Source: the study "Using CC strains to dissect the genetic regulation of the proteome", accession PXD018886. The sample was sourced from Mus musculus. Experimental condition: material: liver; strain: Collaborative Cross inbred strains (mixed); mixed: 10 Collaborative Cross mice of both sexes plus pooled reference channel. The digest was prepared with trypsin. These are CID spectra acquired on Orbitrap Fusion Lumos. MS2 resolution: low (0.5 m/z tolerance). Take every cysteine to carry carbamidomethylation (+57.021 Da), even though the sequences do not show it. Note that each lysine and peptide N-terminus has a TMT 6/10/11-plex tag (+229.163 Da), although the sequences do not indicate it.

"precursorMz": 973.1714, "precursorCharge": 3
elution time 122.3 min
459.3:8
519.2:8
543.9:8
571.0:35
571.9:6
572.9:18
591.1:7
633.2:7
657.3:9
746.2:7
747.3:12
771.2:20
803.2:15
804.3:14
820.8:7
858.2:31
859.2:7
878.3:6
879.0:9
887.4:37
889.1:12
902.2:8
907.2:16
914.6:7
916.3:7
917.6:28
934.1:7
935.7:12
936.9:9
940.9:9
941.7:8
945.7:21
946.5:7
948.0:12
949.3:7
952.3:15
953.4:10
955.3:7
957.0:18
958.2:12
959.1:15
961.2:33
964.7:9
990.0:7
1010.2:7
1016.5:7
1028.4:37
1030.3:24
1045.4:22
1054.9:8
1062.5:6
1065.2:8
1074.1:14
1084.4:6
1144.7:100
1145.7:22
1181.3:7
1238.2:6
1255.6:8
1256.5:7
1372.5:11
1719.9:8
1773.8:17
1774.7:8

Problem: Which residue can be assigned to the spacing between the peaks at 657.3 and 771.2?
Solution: The separation is 113.9, consistent with asparagine (N) at residue mass 114.0.

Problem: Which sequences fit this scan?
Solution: SLGLFGIQVPEEYGGLGLSNTM[Oxidation]YAR - 0.99

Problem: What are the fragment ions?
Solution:
  571.0 y10^2
  572.9 b9^2
  657.3 y5
  747.3 b5
  771.2 y6
  858.2 y7
  859.2 y7 M+1
  878.3 y16-18^2
  887.4 y16^2
  889.1 b15^2
  917.6 b7
  945.7 b16^2
  1028.4 y9
  1030.3 b18^2
  1045.4 b8
  1065.2 b19-18^2
  1074.1 b19^2
  1144.7 b9
  1145.7 b9 M+1
  1255.6 y12
  1256.5 y12 M+1
  1372.5 b24^2
  1719.9 b14
  1773.8 y16
  1774.7 y16 M+1

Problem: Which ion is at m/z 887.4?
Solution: Peak at m/z 887.4, assigned y16^2: the last 16 residues (PEEYGGLGLSNTMYAR), charge 2+.

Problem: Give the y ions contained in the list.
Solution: y5, y6, y7, y9, y10, y12 and y16.